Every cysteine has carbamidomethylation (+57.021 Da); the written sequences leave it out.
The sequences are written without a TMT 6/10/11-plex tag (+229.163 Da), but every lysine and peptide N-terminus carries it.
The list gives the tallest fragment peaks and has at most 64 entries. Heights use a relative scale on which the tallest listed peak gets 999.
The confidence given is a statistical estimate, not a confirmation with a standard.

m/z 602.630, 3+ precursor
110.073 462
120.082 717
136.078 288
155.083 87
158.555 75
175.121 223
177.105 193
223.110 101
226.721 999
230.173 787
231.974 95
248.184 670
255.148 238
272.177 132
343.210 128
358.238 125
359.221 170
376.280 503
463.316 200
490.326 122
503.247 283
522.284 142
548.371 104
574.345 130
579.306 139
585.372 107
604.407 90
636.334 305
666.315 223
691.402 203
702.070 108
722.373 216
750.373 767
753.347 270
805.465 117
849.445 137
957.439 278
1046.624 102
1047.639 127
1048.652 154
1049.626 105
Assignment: EYGGNVGFSYCAPR
P(correct): 99%
PTMs: only the fixed ones
Explained intensity: 52%
Bond coverage: 12 of 13
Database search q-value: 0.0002
Species: Arabidopsis thaliana
Residues the ladder does not order: G7-F8
Ion assignments: 120.082 = imm(F), 136.078 = imm(Y), 175.121 = y1, 230.173 = tag ion, 255.148 = y2-NH3, 272.177 = y2, 343.210 = y3, 359.221 = b1, 503.247 = y4, 522.284 = b2, 579.306 = b3, 636.334 = b4, 666.315 = y5, 722.373 = a5, 750.373 = b5, 753.347 = y6, 849.445 = b6, 957.439 = y8

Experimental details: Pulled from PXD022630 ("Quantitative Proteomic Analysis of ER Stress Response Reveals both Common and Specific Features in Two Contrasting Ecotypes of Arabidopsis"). Sample origin: Arabidopsis thaliana. The sample: material: whole seedlings. Cleavage enzyme: trypsin. MS2 spectra: HCD, acquired on Q Exactive.